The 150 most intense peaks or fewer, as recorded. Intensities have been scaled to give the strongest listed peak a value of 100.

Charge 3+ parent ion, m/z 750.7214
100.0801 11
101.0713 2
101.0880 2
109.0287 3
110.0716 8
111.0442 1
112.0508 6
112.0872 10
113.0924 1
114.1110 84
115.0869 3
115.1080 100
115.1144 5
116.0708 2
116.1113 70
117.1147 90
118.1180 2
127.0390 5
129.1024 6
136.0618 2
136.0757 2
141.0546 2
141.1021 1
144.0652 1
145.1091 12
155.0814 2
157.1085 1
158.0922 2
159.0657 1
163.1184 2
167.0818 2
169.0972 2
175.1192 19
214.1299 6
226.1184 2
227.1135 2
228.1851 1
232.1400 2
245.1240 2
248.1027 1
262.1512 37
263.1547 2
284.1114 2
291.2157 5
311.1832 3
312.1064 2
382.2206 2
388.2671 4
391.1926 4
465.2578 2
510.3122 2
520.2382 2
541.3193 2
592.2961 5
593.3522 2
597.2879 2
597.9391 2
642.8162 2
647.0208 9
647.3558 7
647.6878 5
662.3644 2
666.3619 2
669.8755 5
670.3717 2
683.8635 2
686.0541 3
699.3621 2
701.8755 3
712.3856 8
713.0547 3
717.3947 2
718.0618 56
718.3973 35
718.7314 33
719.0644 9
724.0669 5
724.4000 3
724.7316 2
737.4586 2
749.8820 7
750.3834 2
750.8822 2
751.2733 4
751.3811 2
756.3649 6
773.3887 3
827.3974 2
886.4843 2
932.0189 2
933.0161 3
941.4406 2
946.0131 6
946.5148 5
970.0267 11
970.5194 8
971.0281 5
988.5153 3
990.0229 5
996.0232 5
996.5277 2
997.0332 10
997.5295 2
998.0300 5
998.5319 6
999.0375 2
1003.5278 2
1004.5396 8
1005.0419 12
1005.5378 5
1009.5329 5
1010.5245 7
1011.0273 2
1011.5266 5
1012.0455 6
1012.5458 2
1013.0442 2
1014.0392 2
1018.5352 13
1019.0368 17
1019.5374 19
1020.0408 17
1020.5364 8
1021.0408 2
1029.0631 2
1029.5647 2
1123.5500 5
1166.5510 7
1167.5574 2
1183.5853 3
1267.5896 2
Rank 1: [+144.1021]-S[+79.9663]PAK[+144.1021]TITPQNAPREESR 99%
Chemical formula: C86[13C]6H157N28[15N]2O33P
Intensity explained: 65%
Protein match: Bcl-2-associated transcription factor 1 (Bclaf1, Q8K019)
Organism: Mus musculus
Measured neutral mass: 2249.142 Da
Stretches of unproven order: P2-T5, P8-A11, P12-R13
Labelled peaks:
101.0713	Q immonium
112.0872	R-NH3 immonium
113.0924	R-NH3 immonium M+1
114.1110	tag reporter
115.1080	tag reporter
115.1144	tag reporter
116.1113	tag reporter
117.1147	tag reporter
118.1180	tag reporter M+1
141.1021	internal PA-CO
145.1091	intact tag
157.1085	y1-H2O
158.0922	y1-NH3
169.0972	internal PA
175.1192	y1
226.1184	internal PQ
245.1240	y2-NH3
262.1512	y2
263.1547	y2 M+1
284.1114	a1
311.1832	b2-H3PO4
312.1064	b1
382.2206	b3-H3PO4
391.1926	y3
520.2382	y4
592.2961	y10(2+)
642.8162	y11(2+)
647.0208	y16(3+)
647.3558	y16(3+) M+1
647.6878	y16(3+) M+2
699.3621	y12(2+)
718.0618	precursor-H3PO4(3+)
718.3973	precursor-H3PO4(3+) M+1
718.7314	precursor-H3PO4(3+) M+2
719.0644	precursor-H3PO4(3+) M+3
756.3649	y6-NH3
773.3887	y6
827.3974	y7-NH3
941.4406	y8-NH3
946.0131	b15-H3PO4(2+)
946.5148	b15-H3PO4(2+) M+1
970.0267	y16(2+)
1166.5510	y10-NH3
1167.5574	y10-NH3 M+1
1183.5853	y10
1267.5896	y11-NH3

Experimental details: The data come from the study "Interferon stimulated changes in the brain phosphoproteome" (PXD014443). Sample origin: Mus musculus. Conditions of this sample: material: primary astrocytes; extract: singly phosphorylated peptides; fraction: 2. Proteins were subjected to digestion with trypsin. Analysis was carried out on Q Exactive.